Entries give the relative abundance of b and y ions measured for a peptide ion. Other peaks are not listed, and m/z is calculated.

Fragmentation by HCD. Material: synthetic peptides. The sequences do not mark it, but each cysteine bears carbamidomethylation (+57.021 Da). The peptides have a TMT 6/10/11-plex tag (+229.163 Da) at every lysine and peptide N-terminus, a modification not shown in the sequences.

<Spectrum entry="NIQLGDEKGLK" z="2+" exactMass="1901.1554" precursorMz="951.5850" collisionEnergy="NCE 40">
<mz>344.213 376.276 457.297 489.360 516.845 546.381 585.356 602.869 698.440 707.409 755.461 870.488 903.639 999.531 1032.682 1204.730 1317.814 1356.789</mz>
<intensity>100.0 36.0 44.0 7.0 9.0 26.0 53.0 4.0 11.0 3.0 4.0 22.0 14.0 6.0 19.0 12.0 8.0 4.0</intensity>
<ann>"b1" "y1" "b2" "y2" "y5++" "y3" "b3" "y7++" "b4" "b9++" "b5" "b6" "y4" "b7" "y5" "y7" "y8" "b8"</ann>
</Spectrum>

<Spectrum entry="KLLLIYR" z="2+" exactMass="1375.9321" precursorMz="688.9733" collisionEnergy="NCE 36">
<mz>175.119 338.182 451.266 463.844 520.386 564.350 587.428 601.917 677.434 700.512 790.519 813.596 926.680 1039.764 1202.828</mz>
<intensity>96.0 13.0 10.0 100.0 86.0 9.0 27.0 33.0 9.0 13.0 19.0 33.0 48.0 42.0 44.0</intensity>
<ann>"y1" "y2" "y3" "b4++" "b5++" "y4" "b1" "b6++" "y5" "b2" "y6" "b3" "b4" "b5" "b6"</ann>
</Spectrum>

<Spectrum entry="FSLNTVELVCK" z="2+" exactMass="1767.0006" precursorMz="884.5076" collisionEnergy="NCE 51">
<mz>376.276 377.239 464.271 536.306 577.355 635.375 691.398 792.445 891.514 1020.556</mz>
<intensity>20.0 90.0 100.0 24.0 37.0 3.0 57.0 27.0 8.0 4.0</intensity>
<ann>"y1" "b1" "b2" "y2" "b3" "y3" "b4" "b5" "b6" "b7"</ann>
</Spectrum>

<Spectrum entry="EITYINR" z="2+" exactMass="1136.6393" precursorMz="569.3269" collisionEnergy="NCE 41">
<mz>175.119 289.162 359.213 402.246 472.297 565.309 573.345 666.357 736.408 779.441 849.492</mz>
<intensity>83.0 12.0 61.0 8.0 37.0 10.0 100.0 19.0 63.0 33.0 10.0</intensity>
<ann>"y1" "y2" "b1" "y3" "b2" "y4" "b3" "y5" "b4" "y6" "b5"</ann>
</Spectrum>

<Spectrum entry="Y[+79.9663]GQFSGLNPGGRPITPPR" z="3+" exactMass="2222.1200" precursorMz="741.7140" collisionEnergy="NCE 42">
<mz>175.119 272.172 340.708 369.224 470.272 473.200 524.307 530.221 581.328 583.356 658.280 666.381 680.409 709.897 772.366 783.431 805.348 875.971 892.380 949.402 1047.606 1062.486 1176.529</mz>
<intensity>87.0 18.0 8.0 85.0 27.0 38.0 32.0 23.0 8.0 6.0 84.0 6.0 100.0 11.0 8.0 4.0 25.0 7.0 8.0 41.0 7.0 11.0 16.0</intensity>
<ann>"y1" "y2" "y6++" "y3" "y4" "b1" "y10++" "b2" "y11++" "y5" "b3" "y13++" "y6" "y14++" "b12++" "y15++" "b4" "y17++" "b5" "b6" "y10" "b7" "b8"</ann>
</Spectrum>